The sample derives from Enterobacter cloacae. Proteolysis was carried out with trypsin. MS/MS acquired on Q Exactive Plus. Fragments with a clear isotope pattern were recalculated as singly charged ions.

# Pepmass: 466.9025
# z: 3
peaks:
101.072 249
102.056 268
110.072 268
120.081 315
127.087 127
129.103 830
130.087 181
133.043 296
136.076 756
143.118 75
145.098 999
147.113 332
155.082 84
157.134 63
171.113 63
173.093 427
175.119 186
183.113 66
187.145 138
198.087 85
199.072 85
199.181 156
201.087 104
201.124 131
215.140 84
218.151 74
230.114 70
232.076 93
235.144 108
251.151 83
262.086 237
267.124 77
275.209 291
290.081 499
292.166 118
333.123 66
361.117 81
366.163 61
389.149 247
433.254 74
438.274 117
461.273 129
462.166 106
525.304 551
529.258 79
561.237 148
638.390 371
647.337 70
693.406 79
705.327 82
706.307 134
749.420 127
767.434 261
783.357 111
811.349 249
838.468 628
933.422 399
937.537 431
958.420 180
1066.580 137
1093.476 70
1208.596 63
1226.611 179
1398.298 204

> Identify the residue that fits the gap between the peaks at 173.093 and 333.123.
The peaks are 160.030 apart, matching cysteine (C) with carbamidomethylation with residue mass 160.031.

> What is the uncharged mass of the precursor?
1397.686 Da = 3 × (m/z − 1.00728).

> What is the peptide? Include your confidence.
TAC[+57.0215]EVAEISYKK (very strong)

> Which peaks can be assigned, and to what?
102.06 is imm(E), 129.10 is y1-H2O, 130.09 is y1-NH3, 133.04 is imm(C(cam)), 136.08 is imm(Y), 143.12 is VA-CO internal, 145.10 is a2, 147.11 is y1, 155.08 is b2-H2O, 171.11 is VA internal, 173.09 is b2, 183.11 is IS-H2O internal, 201.09 is AE internal, 201.12 is IS internal, 232.08 is AC[+57.0215] internal, 262.09 is C[+57.0215]E-CO internal, 275.21 is y2, 290.08 is C[+57.0215]E internal, 292.17 is YK internal, 333.12 is b3, 361.12 is AC[+57.0215]E internal, 389.15 is C[+57.0215]EV internal, 438.27 is y3, 462.17 is b4, 525.30 is y4, 561.24 is b5, 638.39 is y5, 749.42 is y6-H2O, 767.43 is y6, 838.47 is y7, 937.54 is y8, 1066.58 is y9, 1208.60 is y10-H2O, 1226.61 is y10

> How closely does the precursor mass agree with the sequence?
Theory gives m/z 466.9026; the error is then -0.3 ppm.

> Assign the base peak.
The m/z 145.098 peak is a2, meaning the first 2 residues (TA), charge 1+, minus CO.

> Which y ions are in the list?
y1, y2, y3, y4, y5, y6, y7, y8, y9 and y10.

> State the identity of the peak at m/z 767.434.
The peak at m/z 767.434 is the ion y6, which here means the last 6 residues (EISYKK), charge 1+.